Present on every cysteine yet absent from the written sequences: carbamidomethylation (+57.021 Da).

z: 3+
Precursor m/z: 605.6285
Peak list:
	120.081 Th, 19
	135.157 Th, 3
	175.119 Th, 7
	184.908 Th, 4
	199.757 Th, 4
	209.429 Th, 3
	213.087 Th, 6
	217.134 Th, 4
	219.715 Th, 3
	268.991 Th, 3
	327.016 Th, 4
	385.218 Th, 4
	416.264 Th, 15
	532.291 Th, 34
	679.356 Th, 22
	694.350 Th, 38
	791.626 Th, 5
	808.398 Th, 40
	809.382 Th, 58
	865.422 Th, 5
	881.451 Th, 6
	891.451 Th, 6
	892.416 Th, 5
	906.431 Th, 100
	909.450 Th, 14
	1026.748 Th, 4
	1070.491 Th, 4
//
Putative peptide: RLDFFETPDYDQLR - confident, 99%
PTMs: none; Chemical formula: C82H119N21O26; Monoisotopic mass: 1813.8635 Da; Precursor mass error: +0.1 ppm; Intensity explained: 89%; Cleavages seen: 9 of 13; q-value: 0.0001; Neutral mass: 1813.864 Da
What each peak is: [(906.43, "y7"), (809.38, "y6"), (808.40, "b6"), (694.35, "y5"), (532.29, "b4"), (679.36, "b5"), (120.08, "immonium F"), (416.26, "y3"), (909.45, "b7"), (175.12, "y1"), (213.09, "int PD"), (881.45, "a7"), (891.45, "b7-18"), (892.42, "b7-17"), (385.22, "b3")]

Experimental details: Species in the dataset: Spodoptera frugiperda and Trichoplusia ni. The sample: strain: High Five; material: cells; extract: tryptic peptides, high pH reversed-phase prefractionated; method: MaxQuant Andromeda peak list, HCD FTMS. enzyme=trypsin. Processing: isotope clusters collapsed and converted to charge 1; other peaks left as measured.